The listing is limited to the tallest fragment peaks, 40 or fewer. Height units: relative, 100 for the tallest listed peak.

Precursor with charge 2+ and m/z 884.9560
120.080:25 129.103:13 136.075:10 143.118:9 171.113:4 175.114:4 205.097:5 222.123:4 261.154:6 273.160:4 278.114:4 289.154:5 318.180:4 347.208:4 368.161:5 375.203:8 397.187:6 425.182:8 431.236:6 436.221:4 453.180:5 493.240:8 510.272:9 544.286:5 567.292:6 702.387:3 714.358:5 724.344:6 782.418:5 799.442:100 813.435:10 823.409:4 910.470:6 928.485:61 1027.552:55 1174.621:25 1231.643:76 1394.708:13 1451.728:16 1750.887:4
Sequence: GIFGYGFVEPSAIQQR
Confidence in the match: 0.99
Formula: C82H121N21O23 | Calculated monoisotopic mass: 1767.8944 Da | Precursor error: +1.7 ppm | Intensity explained: 83% | Backbone bonds with an ion: 10 of 15 | Observed mass: 1767.897 Da | Order not fixed by the main ion series: G1-I2, S11-I13, Q14-R16
Peaks accounted for:
120.080  F immonium
136.075  Y immonium
143.118  a2
171.113  b2
205.097  FG internal
278.114  GYG internal
318.180  b3
347.208  a4
368.161  FGY internal
375.203  b4
425.182  FGYG internal
431.236  y3
702.387  y6
724.344  b7-18
782.418  y7-17
799.442  y7
823.409  b8-18
910.470  y8-18
928.485  y8
1027.552  y9
1174.621  y10
1231.643  y11
1394.708  y12
1451.728  y13

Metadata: Protein cleavage by trypsin.